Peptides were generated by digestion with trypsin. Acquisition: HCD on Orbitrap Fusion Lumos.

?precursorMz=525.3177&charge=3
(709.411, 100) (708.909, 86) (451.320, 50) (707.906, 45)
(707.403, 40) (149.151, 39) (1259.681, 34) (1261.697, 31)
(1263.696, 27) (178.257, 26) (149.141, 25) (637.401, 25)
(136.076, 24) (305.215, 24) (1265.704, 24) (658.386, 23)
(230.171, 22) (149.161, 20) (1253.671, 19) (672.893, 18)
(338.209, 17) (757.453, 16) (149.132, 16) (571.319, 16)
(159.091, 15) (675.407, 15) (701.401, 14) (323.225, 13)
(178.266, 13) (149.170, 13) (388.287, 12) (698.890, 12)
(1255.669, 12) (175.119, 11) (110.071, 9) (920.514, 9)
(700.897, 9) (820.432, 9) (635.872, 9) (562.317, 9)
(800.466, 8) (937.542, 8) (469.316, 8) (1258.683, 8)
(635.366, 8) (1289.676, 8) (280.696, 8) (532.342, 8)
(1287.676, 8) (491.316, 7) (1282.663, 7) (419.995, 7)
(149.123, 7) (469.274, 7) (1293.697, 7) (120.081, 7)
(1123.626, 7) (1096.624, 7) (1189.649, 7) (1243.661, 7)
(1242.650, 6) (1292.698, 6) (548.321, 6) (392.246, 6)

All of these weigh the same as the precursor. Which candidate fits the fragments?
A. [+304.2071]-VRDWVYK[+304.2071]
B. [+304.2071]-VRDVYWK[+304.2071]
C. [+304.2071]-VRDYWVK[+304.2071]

Choice B, [+304.2071]-VRDVYWK[+304.2071].

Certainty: 98%
Ion assignments:
451.320  y1 +K[+304.2071]
637.401  y2 +W
800.466  y3 +Y
280.696  b2^2+ +[+304.2071]-VR
675.407  b3 +D
338.209  b3^2+
937.542  b5 +VY
469.274  b5^2+
1123.626  b6 +W
562.317  b6^2+
658.386  b3-NH3
757.453  b4-NH3
920.514  b5-NH3
136.076  immonium Y
159.091  immonium W
305.215  tag ion